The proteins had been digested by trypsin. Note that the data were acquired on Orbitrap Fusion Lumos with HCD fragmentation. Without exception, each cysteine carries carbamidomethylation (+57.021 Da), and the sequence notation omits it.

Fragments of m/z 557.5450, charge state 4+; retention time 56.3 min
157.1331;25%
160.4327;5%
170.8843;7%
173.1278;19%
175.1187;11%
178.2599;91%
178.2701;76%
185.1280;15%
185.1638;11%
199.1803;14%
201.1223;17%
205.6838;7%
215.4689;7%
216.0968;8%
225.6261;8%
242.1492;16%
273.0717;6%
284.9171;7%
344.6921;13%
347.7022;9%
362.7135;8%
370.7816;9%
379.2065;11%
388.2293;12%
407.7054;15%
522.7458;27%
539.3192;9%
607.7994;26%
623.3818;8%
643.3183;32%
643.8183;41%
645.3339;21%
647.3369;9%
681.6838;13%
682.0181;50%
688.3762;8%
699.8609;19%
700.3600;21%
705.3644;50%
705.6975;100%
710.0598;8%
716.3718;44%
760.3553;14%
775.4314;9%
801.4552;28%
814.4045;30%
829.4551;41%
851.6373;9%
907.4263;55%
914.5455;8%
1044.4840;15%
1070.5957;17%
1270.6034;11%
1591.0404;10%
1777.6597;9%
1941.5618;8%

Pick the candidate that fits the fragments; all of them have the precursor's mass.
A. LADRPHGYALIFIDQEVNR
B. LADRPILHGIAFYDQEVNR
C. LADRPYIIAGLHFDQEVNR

C, namely LADRPYIIAGLHFDQEVNR. In terms of matched b and y ions, the counts are 7 for A, 7 for B and 16 for C.

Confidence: near certain
Identified fragments: 157.1331 a2 | 175.1187 y1 | 185.1280 b2 | 242.1492 int IAG | 379.2065 int AGLH | 388.2293 y3 | 522.7458 y8(2+) | 607.7994 y10(2+) | 643.3183 y11(2+) | 643.8183 y11(2+)+i | 645.3339 y5 | 681.6838 y17(3+) | 688.3762 a6 | 699.8609 y12(2+) | 700.3600 y12(2+)+i | 705.3644 y18(3+) | 705.6975 y18(3+)+i | 716.3718 b6 | 760.3553 y6 | 801.4552 a7 | 829.4551 b7 | 907.4263 y7 | 1044.4840 y8 | 1070.5957 b10